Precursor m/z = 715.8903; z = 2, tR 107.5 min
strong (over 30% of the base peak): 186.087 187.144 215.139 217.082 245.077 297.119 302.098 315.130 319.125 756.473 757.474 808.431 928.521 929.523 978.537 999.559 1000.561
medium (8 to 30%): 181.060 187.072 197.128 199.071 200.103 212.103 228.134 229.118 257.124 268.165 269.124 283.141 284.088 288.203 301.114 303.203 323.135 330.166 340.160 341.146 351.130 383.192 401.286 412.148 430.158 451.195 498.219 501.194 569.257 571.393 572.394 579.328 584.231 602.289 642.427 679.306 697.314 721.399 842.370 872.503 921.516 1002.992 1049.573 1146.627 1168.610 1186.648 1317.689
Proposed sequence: IGGGPAGLSAAYQLR, probability 99%
Elemental formula: C63H103N19O19
Monoisotopic mass: 1429.7678 Da
Matched intensity: 16%
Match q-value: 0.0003
Assignments:
* 808.431 = y_7
* 978.537 = y_9
* 1049.573 = y_10
* 921.516 = y_8
* 288.203 = y_2
* 721.399 = y_6
* 1146.627 = y_11
* 579.328 = y_4
* 1317.689 = y_14
* 228.134 = b_3

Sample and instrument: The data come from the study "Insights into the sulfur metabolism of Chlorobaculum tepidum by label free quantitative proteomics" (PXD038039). The biological source of the sample is Chlorobaculum tepidum TLS. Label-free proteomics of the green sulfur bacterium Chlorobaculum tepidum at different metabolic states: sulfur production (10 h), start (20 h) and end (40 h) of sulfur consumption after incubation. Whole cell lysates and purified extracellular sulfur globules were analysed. Conditions of this sample: material: whole cell lysate; time: 40 hours post incubation. The protease used was trypsin. Ions fragmented via HCD.